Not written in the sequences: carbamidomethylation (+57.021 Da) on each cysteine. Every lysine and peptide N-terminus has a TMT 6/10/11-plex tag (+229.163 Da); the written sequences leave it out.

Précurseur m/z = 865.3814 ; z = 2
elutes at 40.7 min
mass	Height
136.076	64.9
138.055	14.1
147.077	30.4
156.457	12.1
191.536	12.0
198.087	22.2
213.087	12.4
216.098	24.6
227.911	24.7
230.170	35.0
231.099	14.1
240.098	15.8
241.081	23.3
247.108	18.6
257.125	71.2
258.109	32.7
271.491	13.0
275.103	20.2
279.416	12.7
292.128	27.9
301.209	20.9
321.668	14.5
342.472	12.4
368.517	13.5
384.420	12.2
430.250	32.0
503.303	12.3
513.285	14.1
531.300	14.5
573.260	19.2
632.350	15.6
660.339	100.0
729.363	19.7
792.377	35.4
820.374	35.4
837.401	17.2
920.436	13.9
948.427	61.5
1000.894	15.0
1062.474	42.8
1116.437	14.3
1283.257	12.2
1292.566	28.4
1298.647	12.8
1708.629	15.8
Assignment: AETECQNTEYQQ (almost certain)
PTMs: only the fixed ones
Theoretical neutral mass: 1728.7464 Da
Bonds covered: 9 of 11
From protein: Keratin, type I cytoskeletal 10 (KRT10, P13645)
Species: Homo sapiens
Neutral mass: 1728.748 Da
Peptide ends: one end was not made by the enzyme
Fragment annotation: Imm-Y at 136.08 | y1 at 147.08 | NT-H2O internal at 198.09 | ET-H2O internal at 213.09 | NT internal at 216.10 | cleaved tag at 230.17 | ET internal at 231.10 | y2-H2O at 257.13 | y2-NH3 at 258.11 | YQ internal at 292.13 | b1 at 301.21 | b2 at 430.25 | a3 at 503.30 | b3-H2O at 513.29 | b3 at 531.30 | a4 at 632.35 | b4 at 660.34 | a5 at 792.38 | b5 at 820.37 | a6 at 920.44 | b6 at 948.43 | b7 at 1062.47 | b9 at 1292.57

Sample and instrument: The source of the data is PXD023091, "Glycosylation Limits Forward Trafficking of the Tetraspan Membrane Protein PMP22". Species: Homo sapiens. Conditions of this sample: strain: HEK293; material: cell lysate; treatment: anti-myc co-immunoprecipitation (PMP22 bait); extract: anti-myc immunoprecipitate; method: TMT 6-plex, MudPIT LC-MS/MS. The sample was digested using trypsin. Which fragmentation method? HCD.